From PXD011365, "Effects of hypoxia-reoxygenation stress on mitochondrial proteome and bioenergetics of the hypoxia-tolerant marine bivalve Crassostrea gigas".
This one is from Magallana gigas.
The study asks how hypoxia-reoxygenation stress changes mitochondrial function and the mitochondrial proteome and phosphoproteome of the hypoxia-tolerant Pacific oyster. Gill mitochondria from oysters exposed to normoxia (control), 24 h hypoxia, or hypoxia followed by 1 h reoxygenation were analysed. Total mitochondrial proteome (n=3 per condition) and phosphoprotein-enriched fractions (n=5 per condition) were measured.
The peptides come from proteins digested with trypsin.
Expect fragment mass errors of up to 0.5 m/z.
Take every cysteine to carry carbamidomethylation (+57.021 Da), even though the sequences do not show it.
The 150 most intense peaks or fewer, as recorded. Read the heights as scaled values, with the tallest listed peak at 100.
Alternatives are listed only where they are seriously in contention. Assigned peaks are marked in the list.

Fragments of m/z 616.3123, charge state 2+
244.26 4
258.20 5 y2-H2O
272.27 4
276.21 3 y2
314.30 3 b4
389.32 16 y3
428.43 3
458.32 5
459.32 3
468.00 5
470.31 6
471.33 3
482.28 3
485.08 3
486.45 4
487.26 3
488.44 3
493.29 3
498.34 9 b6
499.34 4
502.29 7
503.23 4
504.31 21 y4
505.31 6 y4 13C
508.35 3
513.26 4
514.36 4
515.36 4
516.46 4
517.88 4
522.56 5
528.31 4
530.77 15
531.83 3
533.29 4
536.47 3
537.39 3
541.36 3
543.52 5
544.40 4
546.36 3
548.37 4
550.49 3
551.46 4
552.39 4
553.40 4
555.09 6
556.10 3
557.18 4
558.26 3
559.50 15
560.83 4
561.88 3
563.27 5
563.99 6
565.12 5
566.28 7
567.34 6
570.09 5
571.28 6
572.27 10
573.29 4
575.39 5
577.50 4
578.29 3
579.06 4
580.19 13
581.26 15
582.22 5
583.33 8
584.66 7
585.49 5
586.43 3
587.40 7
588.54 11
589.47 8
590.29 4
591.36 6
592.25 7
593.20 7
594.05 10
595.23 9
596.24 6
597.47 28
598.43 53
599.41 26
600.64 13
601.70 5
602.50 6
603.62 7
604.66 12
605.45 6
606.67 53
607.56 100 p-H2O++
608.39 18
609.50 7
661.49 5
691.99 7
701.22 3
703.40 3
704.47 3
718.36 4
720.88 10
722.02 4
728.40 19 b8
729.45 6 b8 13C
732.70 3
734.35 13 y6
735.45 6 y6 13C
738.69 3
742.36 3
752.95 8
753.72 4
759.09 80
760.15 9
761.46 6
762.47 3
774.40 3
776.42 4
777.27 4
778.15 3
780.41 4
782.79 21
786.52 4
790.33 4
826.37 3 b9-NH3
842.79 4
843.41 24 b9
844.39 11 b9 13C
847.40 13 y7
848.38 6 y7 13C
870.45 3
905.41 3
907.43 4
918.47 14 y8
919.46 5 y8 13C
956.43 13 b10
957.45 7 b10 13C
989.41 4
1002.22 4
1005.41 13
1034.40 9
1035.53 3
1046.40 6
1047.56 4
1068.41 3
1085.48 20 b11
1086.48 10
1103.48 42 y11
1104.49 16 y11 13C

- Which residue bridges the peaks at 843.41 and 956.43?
  The two peaks differ by 113.02; this matches leucine or isoleucine (L/I), residue mass 113.08.

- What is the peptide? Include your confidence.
  KGGAAIDDDLEK
Est. probability: 99%

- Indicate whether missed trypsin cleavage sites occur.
  Cleavage was missed after K1, for a total of 1.

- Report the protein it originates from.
  P-type Cu(+) transporter (CGI_10013657, K1PPD4), residues 525 to 536 (not unique: other genes encoding it, 3).

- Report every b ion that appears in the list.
  b4, b6, b8, b9, b10 and b11.

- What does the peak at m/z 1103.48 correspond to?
  Identity of m/z 1103.48: y11 - the last 11 residues (GGAAIDDDLEK), charge 1+.